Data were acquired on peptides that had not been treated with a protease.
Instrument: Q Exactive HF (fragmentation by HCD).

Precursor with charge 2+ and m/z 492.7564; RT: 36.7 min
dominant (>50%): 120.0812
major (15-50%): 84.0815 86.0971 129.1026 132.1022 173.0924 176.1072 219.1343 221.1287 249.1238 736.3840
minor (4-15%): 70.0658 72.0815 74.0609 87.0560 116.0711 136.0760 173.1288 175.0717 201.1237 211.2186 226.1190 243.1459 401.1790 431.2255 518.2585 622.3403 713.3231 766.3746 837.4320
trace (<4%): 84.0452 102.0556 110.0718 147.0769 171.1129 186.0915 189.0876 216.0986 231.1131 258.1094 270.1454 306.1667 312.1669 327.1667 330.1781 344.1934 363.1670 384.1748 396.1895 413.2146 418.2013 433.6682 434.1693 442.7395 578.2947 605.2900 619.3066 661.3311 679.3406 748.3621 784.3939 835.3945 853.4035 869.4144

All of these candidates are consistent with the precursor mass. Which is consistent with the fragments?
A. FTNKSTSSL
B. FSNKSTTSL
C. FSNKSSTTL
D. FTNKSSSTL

Answer: A
Number of matched b and y ions: 12 for A, 5 for B, 3 for C and 8 for D.

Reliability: high, 99%
Matched peaks: [(74.06, "T immonium"), (84.08, "K-NH3 immonium"), (86.10, "L/I immonium"), (87.06, "N immonium"), (120.08, "F immonium"), (132.10, "y1"), (147.08, "SS-CO internal"), (175.07, "SS internal"), (189.09, "ST internal"), (201.12, "y2-H2O"), (216.10, "TN internal"), (219.13, "y2"), (221.13, "a2"), (231.11, "b2-H2O"), (243.15, "NK internal"), (249.12, "b2"), (306.17, "y3"), (312.17, "NKS-H2O internal"), (330.18, "NKS internal"), (344.19, "TNK internal"), (363.17, "b3"), (418.20, "b8-H2O++"), (431.23, "TNKS internal"), (578.29, "b5"), (622.34, "y6"), (661.33, "b6-H2O"), (679.34, "b6"), (736.38, "y7"), (748.36, "b7-H2O"), (766.37, "b7"), (835.39, "b8-H2O"), (837.43, "y8"), (853.40, "b8")]